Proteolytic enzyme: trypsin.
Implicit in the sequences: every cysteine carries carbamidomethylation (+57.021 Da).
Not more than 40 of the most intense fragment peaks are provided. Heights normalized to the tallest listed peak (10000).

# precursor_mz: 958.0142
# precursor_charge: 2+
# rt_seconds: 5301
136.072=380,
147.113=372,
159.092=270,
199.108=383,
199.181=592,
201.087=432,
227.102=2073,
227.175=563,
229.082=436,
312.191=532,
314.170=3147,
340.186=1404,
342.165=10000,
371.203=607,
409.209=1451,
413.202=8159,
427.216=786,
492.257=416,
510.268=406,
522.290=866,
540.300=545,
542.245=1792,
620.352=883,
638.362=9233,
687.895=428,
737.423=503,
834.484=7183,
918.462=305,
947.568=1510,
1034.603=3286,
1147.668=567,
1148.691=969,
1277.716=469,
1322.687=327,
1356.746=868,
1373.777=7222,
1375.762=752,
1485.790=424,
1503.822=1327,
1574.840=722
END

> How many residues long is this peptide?
Its length is 18 residues.

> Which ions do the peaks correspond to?
147.113  y(1) +K
371.203  y(3) +SH
638.362  y(6) +PGL
737.423  y(7) +V
834.484  y(8) +P
947.568  y(9) +L
1034.603  y(10) +S
1373.777  y(13) +PEI
229.082  b(2) +[+42.0106]-AD
342.165  b(3) +L
413.202  b(4) +A
542.245  b(5) +E
620.352  y(6)-H2O
1356.746  y(13)-NH3
1485.790  y(14)-NH3
201.087  a(2)
314.170  a(3)
199.108  int. EP-CO
227.102  int. EP
340.186  int. PEI
427.216  int. PEIS
492.257  int. PGLSH
540.300  int. PEISL

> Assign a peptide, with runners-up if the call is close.
[+42.0106]-ADLAEPEISLPVPGLSHK
Confidence: confident, 99%

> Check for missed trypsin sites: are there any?
None were missed.

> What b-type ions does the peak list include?
b2, b3, b4 and b5.

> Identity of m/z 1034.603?
The peak at m/z 1034.603 is the ion y(10), which here means the last 10 residues (SLPVPGLSHK), charge 1+.